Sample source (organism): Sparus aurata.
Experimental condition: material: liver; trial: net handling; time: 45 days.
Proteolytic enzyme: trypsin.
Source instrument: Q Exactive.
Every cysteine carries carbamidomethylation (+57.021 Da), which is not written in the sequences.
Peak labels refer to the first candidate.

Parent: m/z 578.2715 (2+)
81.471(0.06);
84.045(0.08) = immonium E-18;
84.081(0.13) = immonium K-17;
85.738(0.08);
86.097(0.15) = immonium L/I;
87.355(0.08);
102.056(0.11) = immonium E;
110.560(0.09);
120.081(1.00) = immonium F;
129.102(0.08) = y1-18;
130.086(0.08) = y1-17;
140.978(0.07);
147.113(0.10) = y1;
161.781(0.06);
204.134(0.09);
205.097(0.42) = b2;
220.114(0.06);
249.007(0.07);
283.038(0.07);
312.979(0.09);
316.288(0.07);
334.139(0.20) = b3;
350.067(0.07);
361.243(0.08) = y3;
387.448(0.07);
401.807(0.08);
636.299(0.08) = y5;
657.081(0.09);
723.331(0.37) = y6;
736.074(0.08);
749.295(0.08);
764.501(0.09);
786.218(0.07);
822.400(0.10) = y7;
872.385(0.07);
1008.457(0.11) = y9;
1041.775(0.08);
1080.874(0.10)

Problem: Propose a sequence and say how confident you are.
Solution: FGEVSDCTIK
Certainty: 0.99

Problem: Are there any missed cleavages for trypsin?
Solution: It has none.

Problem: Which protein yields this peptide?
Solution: Heterogeneous nuclear ribonucleoprotein A/B (HNRNPAB, A0A671VL58), residues 91 to 100.